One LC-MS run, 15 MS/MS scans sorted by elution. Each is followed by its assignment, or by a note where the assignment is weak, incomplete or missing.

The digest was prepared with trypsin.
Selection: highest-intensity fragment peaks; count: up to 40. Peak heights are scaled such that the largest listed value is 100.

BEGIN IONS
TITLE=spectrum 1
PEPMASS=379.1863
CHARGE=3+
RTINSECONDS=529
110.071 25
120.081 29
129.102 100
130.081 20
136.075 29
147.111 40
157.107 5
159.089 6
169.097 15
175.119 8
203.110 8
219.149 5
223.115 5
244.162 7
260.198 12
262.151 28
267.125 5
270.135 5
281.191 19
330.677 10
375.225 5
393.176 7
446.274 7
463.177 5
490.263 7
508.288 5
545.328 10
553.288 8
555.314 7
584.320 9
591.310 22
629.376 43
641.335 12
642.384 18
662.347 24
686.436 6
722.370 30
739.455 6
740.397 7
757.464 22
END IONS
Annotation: none
What it could be: not identified

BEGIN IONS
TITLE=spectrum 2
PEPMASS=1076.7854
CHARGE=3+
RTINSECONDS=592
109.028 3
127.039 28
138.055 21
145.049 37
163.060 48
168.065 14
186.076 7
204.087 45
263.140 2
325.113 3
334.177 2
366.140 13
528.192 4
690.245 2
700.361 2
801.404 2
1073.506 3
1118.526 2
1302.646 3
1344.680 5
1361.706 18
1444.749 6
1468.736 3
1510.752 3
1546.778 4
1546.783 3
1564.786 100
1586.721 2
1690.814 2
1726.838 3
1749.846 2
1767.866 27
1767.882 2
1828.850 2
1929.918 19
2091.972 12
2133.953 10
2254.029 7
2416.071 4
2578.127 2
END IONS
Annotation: none
What it could be: no peptide assigned

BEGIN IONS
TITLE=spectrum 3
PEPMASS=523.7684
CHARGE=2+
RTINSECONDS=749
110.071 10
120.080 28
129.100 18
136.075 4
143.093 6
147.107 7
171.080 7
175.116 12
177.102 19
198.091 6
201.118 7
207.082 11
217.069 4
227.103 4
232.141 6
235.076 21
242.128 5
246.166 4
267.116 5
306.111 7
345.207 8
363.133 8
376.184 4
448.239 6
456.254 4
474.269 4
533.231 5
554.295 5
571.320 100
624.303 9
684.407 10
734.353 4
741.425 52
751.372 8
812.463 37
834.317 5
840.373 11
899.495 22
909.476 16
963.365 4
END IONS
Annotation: 175.116: y1 +R, 741.425: y7, 812.463: y8 +A, 899.495: y9 +S, 235.076: b2 +M[Oxidation]S, 306.111: b3 +A, 207.082: a2
What it could be:
  M[Oxidation]SALPTPASR (0.55)
  something unlisted (0.45)

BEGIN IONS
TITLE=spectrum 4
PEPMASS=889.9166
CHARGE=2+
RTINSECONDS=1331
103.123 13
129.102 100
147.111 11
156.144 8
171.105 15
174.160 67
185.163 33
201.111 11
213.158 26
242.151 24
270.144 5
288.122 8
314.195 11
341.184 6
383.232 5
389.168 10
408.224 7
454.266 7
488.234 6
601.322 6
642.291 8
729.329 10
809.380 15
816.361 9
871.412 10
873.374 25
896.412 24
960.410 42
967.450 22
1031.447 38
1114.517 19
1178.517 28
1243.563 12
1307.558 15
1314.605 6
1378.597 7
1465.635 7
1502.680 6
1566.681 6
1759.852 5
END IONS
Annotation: none
What it could be: no confident match

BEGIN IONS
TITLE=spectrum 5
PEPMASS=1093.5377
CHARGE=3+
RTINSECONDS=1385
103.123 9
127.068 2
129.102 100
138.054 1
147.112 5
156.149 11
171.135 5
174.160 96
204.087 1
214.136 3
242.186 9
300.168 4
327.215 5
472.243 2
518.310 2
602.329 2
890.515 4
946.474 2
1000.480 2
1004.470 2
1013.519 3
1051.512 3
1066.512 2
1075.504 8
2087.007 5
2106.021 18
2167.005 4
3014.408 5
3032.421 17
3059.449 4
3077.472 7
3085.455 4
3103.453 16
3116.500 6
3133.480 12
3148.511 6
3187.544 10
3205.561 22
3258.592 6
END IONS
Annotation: none
What it could be: none found

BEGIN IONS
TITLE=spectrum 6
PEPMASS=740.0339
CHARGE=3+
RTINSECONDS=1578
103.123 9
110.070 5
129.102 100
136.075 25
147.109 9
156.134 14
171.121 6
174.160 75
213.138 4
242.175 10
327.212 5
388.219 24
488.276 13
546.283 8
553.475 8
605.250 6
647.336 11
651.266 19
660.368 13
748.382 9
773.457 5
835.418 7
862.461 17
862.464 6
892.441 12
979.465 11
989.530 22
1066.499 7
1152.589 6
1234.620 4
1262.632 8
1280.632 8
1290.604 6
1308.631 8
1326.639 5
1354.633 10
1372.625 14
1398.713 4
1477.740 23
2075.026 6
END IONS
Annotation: 388.219: y4, 546.283: y6 +GT, 647.336: y7 +T, 748.382: y8 +T, 835.418: y9 +S, 892.441: y10 +G, 979.465: y11 +S, 1066.499: y12 +S, 773.457: b7, 989.530: b9 +TD, 1152.589: b10 +Y, 1326.639: b12 +SS, 129.102: y1-H2O, 1308.631: b12-H2O, 136.075: Imm-Y
What it could be:
  KFGIVVETDYSSGSTTGTPGSK (0.90)
Bond coverage: 10 of 21; Order taken from the database: K1-E7, T8-D9, G17-T18, P19-K22

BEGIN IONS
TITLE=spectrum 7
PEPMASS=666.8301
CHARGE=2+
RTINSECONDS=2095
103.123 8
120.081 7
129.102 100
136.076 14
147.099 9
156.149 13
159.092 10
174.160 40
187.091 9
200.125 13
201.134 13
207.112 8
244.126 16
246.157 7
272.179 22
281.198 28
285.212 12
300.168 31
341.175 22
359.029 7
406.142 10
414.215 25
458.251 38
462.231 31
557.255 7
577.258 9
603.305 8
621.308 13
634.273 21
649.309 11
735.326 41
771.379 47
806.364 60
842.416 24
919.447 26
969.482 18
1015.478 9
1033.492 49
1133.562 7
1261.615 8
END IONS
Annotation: 735.326: y7, 919.447: y9 +AI, 1033.492: y10 +N, 300.168: b3 +KNG, 414.215: b4 +N, 129.102: y1-H2O, 1015.478: y10-H2O
What it could be:
  KNGNAISSNDGQK (0.35)
  something unlisted (0.65)

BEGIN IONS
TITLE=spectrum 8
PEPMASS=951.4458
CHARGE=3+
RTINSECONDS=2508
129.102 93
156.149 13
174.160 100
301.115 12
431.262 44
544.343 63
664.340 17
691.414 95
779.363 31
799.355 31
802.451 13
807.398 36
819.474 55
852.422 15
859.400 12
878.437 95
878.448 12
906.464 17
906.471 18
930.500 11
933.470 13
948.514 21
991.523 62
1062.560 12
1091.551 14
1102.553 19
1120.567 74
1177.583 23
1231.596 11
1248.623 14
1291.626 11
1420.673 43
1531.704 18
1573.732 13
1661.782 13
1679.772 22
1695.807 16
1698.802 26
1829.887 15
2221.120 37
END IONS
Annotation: none
What it could be: not identified

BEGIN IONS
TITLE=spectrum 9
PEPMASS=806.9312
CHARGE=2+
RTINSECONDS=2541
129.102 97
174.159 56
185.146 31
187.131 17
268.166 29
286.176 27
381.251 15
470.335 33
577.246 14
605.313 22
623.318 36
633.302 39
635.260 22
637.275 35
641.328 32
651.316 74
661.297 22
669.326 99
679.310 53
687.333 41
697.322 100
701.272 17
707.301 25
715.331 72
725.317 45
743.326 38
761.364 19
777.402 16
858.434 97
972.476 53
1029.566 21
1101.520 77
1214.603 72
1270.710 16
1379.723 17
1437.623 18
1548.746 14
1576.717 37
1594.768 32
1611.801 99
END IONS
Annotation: 858.434: y8, 972.476: y9 +N, 1101.520: y10 +E, 1214.603: y11 +L, 286.176: b3 +LAT, 268.166: b3-H2O, 381.251: b4-H2O
What it could be:
  LATILENPALSAEDR (0.90)
Bond coverage: 5 of 14; Order taken from the database: L1-T3, P8-R15

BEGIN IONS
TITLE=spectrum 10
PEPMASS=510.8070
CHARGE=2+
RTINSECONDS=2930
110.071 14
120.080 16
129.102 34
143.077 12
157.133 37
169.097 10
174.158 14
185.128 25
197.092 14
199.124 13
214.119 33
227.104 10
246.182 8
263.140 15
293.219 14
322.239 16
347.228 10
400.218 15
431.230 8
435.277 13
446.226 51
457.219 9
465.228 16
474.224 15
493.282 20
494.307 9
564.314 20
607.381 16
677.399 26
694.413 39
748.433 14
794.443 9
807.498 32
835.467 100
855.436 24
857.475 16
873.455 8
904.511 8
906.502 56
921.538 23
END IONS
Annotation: 246.182: y2 +VK, 347.228: y3 +T, 607.381: y5 +LF, 694.413: y6 +S, 807.498: y7 +L, 921.538: y8 +N, 214.119: b2 +VN, 129.102: y1-H2O, 904.511: y8-NH3, 197.092: b2-NH3, 857.475: b8-NH3, 120.080: Imm-F
What it could be:
  VNLSLFTVK (0.99)
Bond coverage: 6 of 8; Order taken from the database: L5-F6, V8-K9
Likely co-fragmented peptide: IASALEIFR, 2+, precursor 510.30. Ions: 185.128: b2, 564.314: y4, 677.399: y5, 748.433: y6, 835.467: y7, 906.502: y8

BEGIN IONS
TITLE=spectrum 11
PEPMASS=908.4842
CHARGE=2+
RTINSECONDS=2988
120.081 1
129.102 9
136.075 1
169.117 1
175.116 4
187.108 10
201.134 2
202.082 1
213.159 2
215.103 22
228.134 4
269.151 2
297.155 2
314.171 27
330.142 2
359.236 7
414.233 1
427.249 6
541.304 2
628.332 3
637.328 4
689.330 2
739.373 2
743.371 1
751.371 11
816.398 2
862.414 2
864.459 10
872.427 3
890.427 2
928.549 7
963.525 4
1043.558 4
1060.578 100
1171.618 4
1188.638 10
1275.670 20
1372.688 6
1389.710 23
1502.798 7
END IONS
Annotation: none
What it could be: no confident match

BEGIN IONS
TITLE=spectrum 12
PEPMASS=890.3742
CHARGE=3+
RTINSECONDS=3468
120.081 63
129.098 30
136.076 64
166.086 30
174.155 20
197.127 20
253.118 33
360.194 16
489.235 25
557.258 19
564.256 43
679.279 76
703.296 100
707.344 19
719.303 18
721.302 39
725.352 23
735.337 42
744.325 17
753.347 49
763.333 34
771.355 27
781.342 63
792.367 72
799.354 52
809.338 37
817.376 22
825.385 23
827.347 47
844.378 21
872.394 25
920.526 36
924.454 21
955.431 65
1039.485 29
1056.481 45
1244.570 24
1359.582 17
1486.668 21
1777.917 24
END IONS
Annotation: 564.256: y5, 679.279: y6 +D, 792.367: y7 +L, 955.431: y8 +Y, 1056.481: y9 +T, 1244.570: y11 +ST, 1359.582: y12 +D, 120.081: Imm-F, 136.076: Imm-Y
What it could be:
  SSYDFFSQSNFDSTTYLDNGMSR (0.90)
Bond coverage: 7 of 22; Order taken from the database: S1-F11, S13-T14, N19-R23

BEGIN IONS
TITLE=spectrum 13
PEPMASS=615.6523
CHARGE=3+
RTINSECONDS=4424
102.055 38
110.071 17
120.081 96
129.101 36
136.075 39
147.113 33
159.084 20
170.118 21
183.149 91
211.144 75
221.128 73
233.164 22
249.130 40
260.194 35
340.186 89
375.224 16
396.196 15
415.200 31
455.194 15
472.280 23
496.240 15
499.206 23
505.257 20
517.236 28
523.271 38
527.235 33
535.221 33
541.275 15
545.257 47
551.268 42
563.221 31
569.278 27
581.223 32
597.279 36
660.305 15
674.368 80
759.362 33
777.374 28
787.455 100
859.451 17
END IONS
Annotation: none
What it could be: not identified

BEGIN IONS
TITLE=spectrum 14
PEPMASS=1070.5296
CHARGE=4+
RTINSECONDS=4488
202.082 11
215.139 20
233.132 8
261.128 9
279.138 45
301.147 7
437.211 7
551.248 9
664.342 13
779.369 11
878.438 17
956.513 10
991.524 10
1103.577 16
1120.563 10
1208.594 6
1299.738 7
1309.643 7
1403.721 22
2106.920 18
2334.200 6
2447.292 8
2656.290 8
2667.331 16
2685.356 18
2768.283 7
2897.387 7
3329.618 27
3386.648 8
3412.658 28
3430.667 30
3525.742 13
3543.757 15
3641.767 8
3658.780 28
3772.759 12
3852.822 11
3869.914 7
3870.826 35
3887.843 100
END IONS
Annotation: none
What it could be: unknown

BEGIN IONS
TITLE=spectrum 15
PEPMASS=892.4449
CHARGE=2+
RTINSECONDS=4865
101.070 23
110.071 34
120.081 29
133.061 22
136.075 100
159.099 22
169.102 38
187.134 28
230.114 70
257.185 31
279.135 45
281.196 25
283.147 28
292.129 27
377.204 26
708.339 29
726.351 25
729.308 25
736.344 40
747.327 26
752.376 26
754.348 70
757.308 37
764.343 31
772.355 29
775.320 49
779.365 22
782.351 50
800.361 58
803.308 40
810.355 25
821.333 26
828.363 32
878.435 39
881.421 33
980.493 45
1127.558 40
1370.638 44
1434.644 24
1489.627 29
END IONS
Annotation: 377.204: y3 +TEK, 752.376: y6 +DFI, 881.421: y7 +E, 980.493: y8 +V, 1127.558: y9 +F, 1370.638: y11 +DQ, 101.070: Imm-Q, 120.081: Imm-F
What it could be:
  AAGTLDQFVEDFITEK (0.90)
Bond coverage: 6 of 15; Order taken from the database: A1-L5, D6-Q7, D11-I13, T14-K16